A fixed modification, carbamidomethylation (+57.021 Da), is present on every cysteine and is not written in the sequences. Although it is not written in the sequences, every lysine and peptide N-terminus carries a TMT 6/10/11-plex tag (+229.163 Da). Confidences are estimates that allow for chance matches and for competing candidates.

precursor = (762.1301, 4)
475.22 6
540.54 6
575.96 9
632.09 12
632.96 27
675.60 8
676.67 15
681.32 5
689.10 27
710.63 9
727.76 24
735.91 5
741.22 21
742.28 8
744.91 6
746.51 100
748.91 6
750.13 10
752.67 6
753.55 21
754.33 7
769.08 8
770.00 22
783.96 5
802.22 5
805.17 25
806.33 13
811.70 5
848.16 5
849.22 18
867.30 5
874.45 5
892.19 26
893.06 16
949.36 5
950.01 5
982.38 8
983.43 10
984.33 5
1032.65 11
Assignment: YMMIVDPAISSAGPAGSYRPYDEGLR
Probability: 0.90
Next best: none close
Elemental formula: C132[13C]4H210N33[15N]O41S2; Calculated mass: 3044.4939 Da; Explained intensity: 20%; Backbone bonds with an ion: 5 of 25; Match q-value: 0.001; Organism: Mus musculus; Precursor neutral mass: 3044.491 Da
Explained peaks:
  741.22 y13++
  805.17 y15++
  849.22 y7
  892.19 y17++
  982.38 b6
  1032.65 y20++

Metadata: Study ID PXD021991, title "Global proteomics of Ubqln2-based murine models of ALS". Species in the dataset: Homo sapiens and Mus musculus. Experimental condition: material: hippocampus; tmt channels: Ubqln2 knockout and wild type littermates mixed; method: TMT10-plex SPS-MS3, Orbitrap Fusion; fraction: 1. The protease used was trypsin. Dissociation method: CID. Fragment m/z values are accurate only to about 0.5.